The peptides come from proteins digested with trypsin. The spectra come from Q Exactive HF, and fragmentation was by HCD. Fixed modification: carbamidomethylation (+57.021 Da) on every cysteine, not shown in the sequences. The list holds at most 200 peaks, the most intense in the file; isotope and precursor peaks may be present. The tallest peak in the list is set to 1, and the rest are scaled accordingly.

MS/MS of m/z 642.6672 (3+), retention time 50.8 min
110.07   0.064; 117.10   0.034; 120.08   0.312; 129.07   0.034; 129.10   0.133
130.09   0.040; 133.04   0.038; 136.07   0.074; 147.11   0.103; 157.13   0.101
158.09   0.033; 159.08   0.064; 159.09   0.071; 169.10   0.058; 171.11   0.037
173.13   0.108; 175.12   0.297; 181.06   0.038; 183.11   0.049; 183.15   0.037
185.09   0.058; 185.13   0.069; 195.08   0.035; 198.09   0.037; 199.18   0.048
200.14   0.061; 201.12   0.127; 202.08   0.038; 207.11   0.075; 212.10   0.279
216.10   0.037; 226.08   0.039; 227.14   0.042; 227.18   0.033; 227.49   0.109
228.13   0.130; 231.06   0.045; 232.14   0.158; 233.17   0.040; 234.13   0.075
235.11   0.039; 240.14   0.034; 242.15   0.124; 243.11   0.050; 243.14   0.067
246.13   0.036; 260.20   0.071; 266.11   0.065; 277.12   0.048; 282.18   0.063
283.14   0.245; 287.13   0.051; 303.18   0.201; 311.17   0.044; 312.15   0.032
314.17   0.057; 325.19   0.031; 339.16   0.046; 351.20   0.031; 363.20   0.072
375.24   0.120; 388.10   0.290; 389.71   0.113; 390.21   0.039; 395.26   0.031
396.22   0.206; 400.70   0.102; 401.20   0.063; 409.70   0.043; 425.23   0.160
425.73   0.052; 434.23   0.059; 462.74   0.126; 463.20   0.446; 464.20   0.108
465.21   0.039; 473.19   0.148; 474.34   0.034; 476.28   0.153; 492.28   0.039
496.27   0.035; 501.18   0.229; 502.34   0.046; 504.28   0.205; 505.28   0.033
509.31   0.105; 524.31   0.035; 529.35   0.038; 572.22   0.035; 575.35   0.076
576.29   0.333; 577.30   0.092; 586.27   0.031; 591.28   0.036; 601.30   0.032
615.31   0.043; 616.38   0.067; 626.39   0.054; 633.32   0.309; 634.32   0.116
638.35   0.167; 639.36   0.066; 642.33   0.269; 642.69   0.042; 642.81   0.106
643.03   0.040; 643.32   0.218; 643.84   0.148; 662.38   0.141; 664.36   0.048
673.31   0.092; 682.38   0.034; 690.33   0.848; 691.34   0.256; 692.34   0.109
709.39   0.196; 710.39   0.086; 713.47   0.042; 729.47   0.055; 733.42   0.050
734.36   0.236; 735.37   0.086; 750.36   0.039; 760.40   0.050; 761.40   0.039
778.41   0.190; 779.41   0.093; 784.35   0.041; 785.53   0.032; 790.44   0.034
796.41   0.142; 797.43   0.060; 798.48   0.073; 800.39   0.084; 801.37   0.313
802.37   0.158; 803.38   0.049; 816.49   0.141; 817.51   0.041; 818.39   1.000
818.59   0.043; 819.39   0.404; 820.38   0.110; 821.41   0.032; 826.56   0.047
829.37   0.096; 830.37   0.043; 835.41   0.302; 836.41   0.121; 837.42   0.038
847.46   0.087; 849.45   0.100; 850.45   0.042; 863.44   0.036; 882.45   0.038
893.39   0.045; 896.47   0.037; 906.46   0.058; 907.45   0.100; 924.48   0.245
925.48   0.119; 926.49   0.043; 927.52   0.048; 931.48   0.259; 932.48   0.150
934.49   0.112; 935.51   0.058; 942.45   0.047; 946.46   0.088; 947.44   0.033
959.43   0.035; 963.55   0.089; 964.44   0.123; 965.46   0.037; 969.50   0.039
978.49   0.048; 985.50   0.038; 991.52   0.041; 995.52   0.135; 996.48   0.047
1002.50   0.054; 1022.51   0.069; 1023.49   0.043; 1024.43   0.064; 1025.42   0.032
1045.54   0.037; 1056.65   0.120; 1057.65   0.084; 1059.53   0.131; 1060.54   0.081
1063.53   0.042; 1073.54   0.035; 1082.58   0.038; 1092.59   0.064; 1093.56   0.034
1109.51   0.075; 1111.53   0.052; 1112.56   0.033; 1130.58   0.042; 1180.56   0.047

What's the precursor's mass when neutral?
Result 1924.980 Da; calc: (m/z − 1.00728) × 3.

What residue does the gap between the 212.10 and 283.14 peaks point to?
That is a gap of 71.04, so it matches alanine (A) (residue mass 71.04).

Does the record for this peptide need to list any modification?
No, there is none to report.

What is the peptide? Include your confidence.
NPAILEASAGAIQNLCAGR
Probability: 99%

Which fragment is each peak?
175.12: y1 | 232.14: y2 | 303.18: y3 | 463.20: y4 | 576.29: y5 | 690.33: y6 | 818.39: y7 | 409.70: y7^2 | 931.48: y8 | 1002.50: y9 | 1059.53: y10 | 1130.58: y11 | 906.46: y18^2 | 212.10: b2 | 283.14: b3 | 396.22: b4 | 509.31: b5 | 638.35: b6 | 709.39: b7 | 796.41: b8 | 924.48: b10 | 995.52: b11 | 158.09: y1-NH3 | 673.31: y6-NH3 | 801.37: y7-NH3 | 985.50: y9-NH3 | 195.08: b2-NH3 | 266.11: b3-NH3 | 492.28: b5-NH3 | 778.41: b8-H2O | 849.45: b9-H2O | 907.45: b10-NH3 | 978.49: b11-NH3 | 129.07: internal AG | 157.13: internal AI-CO | 159.08: internal AS | 169.10: internal PA | 185.13: internal AI | 198.09: internal SAG-H2O | 200.14: internal NL-CO | 216.10: internal SAG | 227.18: internal IL | 228.13: internal NL | 242.15: internal IQ | 243.11: internal QN | 282.18: internal PAI | 287.13: internal ASAG | 314.17: internal LEA | 395.26: internal PAIL | 524.31: internal PAILE | 133.04: C(cam) immonium | 464.20: y4+i | 691.34: y6+i | 692.34: y6+2i | 710.39: b7+i | 779.41: b8-H2O+i | 802.37: y7-NH3+i | 819.39: y7+i | 850.45: b9-H2O+i | 925.48: b10+i | 926.49: b10+2i | 932.48: y8+i | 1060.54: y10+i

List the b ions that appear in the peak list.
b2, b3, b4, b5, b6, b7, b8, b10 and b11.

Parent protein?
Catenin delta 1 (CTNND1, A0ABI0NUK1), residues 671 to 689.

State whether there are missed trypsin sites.
No missed sites.